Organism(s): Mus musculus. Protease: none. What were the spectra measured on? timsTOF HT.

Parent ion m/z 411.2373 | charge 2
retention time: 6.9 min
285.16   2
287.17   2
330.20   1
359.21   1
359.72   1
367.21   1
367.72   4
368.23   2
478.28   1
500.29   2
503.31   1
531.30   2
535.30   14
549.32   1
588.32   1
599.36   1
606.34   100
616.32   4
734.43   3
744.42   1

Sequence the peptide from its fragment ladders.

Precursor neutral mass is 820.460 Da (m/z 411.2373, charge state 2+).

y ions in order from the C-terminus, measured from water plus a proton (19.018):
y 478.28: +459.26 = residues left unassigned
y 535.30: +57.02 = G
y 606.34: +71.04 = A
y 734.43: +128.09 = K
Mass difference, last y ion to MH+: 87.04 = S

b series from the N-terminal end, starting value H+ (1.007):
b 287.17: +286.16 = residues left unassigned
b 500.29: +213.12 = possibly G + R, or N + V (order not shown)
b 599.36: +99.07 = V
What is left from the last b ion to MH+ less water: 204.10 = possibly F + G (order not shown)

The complement of y 478.28 lies 156.10 from b 500.29: R

What the steps support is SKAGRV<204.10>; they leave the rest open.

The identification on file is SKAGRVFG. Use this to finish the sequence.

FG weighs 204.090, for the gap of 204.10.
Whole peptide: calculated 820.456 Da, measured 820.460.

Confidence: almost certain
Annotation:
- 287.17: b3
- 367.72: y7++
- 478.28: y4
- 500.29: b5
- 535.30: y5
- 599.36: b6
- 606.34: y6
- 734.43: y7